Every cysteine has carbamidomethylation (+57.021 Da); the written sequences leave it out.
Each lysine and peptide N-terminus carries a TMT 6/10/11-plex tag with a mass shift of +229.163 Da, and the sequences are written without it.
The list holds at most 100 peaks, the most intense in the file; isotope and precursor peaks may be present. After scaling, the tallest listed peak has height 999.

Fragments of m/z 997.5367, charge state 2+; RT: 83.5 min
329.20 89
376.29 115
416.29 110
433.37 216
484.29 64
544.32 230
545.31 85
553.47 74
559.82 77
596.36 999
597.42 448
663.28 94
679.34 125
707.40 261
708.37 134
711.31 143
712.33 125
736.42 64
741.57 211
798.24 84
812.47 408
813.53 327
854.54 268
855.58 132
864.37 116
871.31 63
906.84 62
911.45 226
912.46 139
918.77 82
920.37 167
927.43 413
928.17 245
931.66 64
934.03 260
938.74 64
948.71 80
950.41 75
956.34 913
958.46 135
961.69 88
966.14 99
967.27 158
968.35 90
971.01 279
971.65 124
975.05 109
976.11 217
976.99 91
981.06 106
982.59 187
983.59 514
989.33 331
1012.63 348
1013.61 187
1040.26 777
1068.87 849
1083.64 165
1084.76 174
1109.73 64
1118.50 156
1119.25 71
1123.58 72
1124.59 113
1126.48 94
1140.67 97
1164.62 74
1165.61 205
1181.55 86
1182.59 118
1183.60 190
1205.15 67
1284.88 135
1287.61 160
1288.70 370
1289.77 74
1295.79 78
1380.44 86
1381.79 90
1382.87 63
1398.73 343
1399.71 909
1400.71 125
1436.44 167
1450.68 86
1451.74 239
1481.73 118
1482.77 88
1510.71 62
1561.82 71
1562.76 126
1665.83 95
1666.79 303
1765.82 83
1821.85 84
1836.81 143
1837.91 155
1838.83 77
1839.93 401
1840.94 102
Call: VSQYFQTVTDYGK
How sure: almost certain, 99%
Mods: only the fixed ones; Elemental formula: C86[13C]8H142N18[15N]2O27; Precursor error: +1.3 ppm; Matched intensity: 34%; Backbone bonds with an ion: 12 of 12; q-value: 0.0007; Observed mass: 1993.059 Da; Cleavage: one end was not made by the enzyme; Residues the ladder does not order: none
Annotated peaks: 376.29 is y_1 +K | 433.37 is y_2 +G | 596.36 is y_3 +Y | 711.31 is y_4 +D | 812.47 is y_5 +T | 911.45 is y_6 +V | 1012.63 is y_7 +T | 1140.67 is y_8 +Q | 1287.61 is y_9 +F | 1450.68 is y_10 +Y | 1665.83 is y_12 +SQ | 329.20 is b_1 +V | 416.29 is b_2 +S | 544.32 is b_3 +Q | 707.40 is b_4 +Y | 854.54 is b_5 +F | 982.59 is b_6 +Q | 1083.64 is b_7 +T | 1182.59 is b_8 +V | 1398.73 is b_10 +TD | 1123.58 is y_8-NH3 | 1164.62 is b_8-H2O | 1165.61 is b_8-NH3 | 1381.79 is b_10-NH3 | 679.34 is a_4 | 545.31 is b_3 13C | 597.42 is y_3 13C | 708.37 is b_4 13C | 855.58 is b_5 13C | 912.46 is y_6 13C | 1013.61 is y_7 13C | 1382.87 is b_10-NH3 13C

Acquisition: This sample is of Homo sapiens origin. Sample details: material: bronchoalveolar lavage fluid supernatant; mixed groups: active TB pretreatment and end of treatment in one TMT set; extract: albumin and IgG depleted, C18 StageTip fractionated peptides; fraction: fraction 7. The proteins underwent trypsin digestion. Instrument: Orbitrap Fusion Lumos; fragmentation: CID. Low-resolution MS/MS; allow 0.5 m/z on fragment masses.